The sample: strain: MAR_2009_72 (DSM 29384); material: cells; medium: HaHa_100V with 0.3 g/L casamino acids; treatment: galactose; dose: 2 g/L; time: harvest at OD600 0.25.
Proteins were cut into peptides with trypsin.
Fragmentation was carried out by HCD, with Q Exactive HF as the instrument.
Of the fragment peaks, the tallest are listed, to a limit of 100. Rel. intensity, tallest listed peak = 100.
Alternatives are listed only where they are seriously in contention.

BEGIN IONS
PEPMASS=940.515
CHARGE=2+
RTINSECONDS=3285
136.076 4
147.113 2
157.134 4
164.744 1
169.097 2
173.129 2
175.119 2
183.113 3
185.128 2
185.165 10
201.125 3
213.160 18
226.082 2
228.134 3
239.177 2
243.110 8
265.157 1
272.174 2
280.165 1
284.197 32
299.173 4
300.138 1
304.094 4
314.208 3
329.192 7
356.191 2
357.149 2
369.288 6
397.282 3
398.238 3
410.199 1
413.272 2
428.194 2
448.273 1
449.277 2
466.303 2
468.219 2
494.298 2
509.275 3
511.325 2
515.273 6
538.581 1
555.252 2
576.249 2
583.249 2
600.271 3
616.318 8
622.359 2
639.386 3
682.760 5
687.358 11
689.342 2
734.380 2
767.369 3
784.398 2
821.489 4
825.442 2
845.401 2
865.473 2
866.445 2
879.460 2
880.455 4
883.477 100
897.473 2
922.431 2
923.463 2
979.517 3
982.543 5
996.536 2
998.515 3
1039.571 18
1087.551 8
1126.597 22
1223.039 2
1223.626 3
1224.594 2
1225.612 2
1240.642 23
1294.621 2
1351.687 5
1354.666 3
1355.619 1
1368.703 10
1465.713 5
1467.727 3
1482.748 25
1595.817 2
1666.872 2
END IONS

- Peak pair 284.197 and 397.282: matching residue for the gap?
  Difference 113.085, in line with leucine or isoleucine (L/I) (residue mass 113.084).

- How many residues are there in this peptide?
  The peptide has 18 residues.

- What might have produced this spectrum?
    LVAIDQNSGVPVATWGPR: 90%

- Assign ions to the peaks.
  157.134 internal-AI-CO, 175.119 y(1), 185.128 internal-AI, 185.165 a(2), 213.160 b(2), 243.110 internal-QN, 272.174 y(2), 284.197 b(3), 329.192 y(3), 369.288 a(4), 397.282 b(4), 494.298 b(5)-H2O, 515.273 y(4), 616.318 y(5), 622.359 b(6)-H2O, 687.358 y(6), 865.473 y(8)-H2O, 866.445 y(8)-NH3, 880.455 b(9)-H2O, 883.477 y(8), 979.517 b(10)-H2O, 982.543 y(9), 1039.571 y(10), 1126.597 y(11), 1223.626 y(12)-NH3, 1240.642 y(12), 1351.687 y(13)-NH3, 1368.703 y(13), 1465.713 y(14)-H2O